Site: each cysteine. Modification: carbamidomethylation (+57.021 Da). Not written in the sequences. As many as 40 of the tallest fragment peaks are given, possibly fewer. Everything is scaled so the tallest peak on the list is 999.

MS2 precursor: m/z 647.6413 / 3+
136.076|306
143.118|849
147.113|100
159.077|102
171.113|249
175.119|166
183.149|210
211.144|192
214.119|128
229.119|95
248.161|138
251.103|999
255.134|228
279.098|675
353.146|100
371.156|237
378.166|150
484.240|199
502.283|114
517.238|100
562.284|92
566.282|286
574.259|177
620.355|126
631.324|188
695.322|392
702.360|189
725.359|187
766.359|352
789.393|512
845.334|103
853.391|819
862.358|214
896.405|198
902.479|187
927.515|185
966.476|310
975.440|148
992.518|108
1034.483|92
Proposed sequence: DYVNPGSEILSAEMM[+15.9949]LR
Certainty: tentative
Runners-up: DYVNPGSEILSAEM[+15.9949]MLR (tentative)
Positional isomers that this scan does not fully resolve.
Assigned peaks for the first candidate:
175.119	y1
566.282	y4
695.322	y5
766.359	y6
853.391	y7
966.476	y8
725.359	y13^2
279.098	b2
378.166	b3
862.358	b8
975.440	b9
502.283	y4-CH4SO
631.324	y5-CH4SO
702.360	y6-CH4SO
789.393	y7-CH4SO
902.479	y8-CH4SO
845.334	b8-NH3
251.103	a2
159.077	internal SA
214.119	internal VN
371.156	internal PGSE
484.240	internal PGSEI
136.076	immonium Y

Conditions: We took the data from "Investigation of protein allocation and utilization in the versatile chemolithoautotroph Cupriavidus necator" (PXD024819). This one is from Cupriavidus necator H16. Sample conditions: strain: H16 (DSM 428); genome: GCA_000009285.2; material: whole cells; setting: chemostat steady state; medium: minimal medium, ammonium limitation (fructose carbon source); dilution rate: 0.25 per hour. The proteins were cleaved with trypsin. How were the spectra acquired? On Q Exactive HF, using HCD.